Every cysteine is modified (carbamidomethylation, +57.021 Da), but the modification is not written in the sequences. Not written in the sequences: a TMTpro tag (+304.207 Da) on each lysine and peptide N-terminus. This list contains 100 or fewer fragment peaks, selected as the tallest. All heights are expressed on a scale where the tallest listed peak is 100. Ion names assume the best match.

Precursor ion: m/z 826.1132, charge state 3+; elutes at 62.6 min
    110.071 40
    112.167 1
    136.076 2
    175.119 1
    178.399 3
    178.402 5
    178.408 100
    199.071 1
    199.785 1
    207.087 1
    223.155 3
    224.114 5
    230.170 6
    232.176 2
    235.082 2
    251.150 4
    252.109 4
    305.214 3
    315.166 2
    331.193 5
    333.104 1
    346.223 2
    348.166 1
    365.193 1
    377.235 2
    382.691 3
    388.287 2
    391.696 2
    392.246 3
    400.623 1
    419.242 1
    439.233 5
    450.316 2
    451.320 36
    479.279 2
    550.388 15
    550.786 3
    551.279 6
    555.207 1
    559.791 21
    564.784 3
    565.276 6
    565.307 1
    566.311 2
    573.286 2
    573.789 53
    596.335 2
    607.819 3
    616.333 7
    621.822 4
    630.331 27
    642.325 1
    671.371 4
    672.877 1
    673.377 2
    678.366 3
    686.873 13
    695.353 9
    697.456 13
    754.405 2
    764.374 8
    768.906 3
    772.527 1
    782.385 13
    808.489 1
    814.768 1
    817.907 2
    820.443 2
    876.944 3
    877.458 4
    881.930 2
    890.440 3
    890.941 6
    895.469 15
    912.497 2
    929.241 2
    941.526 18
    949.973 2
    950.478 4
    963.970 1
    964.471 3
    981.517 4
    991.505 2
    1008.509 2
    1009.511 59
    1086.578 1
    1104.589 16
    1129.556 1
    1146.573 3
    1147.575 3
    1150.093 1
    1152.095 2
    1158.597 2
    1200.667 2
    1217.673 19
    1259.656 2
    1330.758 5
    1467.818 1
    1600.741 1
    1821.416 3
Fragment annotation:
1009.511,b(7)
573.789,b(8)++
110.071,imm(H)
451.320,y(1)
630.331,b(9)++
1217.673,y(7)
941.526,y(5)
1104.589,y(6)
550.388,y(2)
895.469,b(6)
782.385,b(5)
686.873,b(10)++
697.456,y(3)
695.353,b(4)
764.374,b(5)-H2O
565.276,b(8)-NH3++
1330.758,y(8)
224.114,internal NH-CO
981.517,a(7)
251.150,internal HL
877.458,b(6)-H2O
621.822,b(9)-NH3++
252.109,internal NH
1147.575,b(8) iso1
305.214,whole tag
223.155,internal HL-CO
964.471,b(14)++ iso1
392.246,b(1)
1146.573,b(8)
678.366,b(10)-NH3++
564.784,b(8)-H2O++
890.440,b(13)++
479.279,b(2)
1259.656,b(9)
820.443,prec-NH3+++
136.076,imm(Y)
315.166,internal SLN
991.505,b(7)-H2O
566.311,b(3)
881.930,b(13)-NH3++
365.193,internal LNH
808.489,y(4)-H2O
963.970,b(14)++
1467.818,y(9)
1086.578,y(6)-H2O
555.207,internal YDEF
Suggested sequence: SSSESLNHLLYDEFVK
Confidence: 0.99
Modifications: only the fixed ones
Theoretical neutral mass: 2475.3143 Da
Precursor mass error: +1.4 ppm
Matched intensity: 64%
Source protein: DNA-dependent protein kinase catalytic subunit (PRKDC, P78527)
Observed mass: 2475.318 Da
Order taken from the database: D12-E13

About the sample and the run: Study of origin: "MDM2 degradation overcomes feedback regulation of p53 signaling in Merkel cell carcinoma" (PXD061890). Organism: Homo sapiens. Protease used: trypsin. Fragmentation by HCD; spectra measured on Orbitrap Fusion Lumos.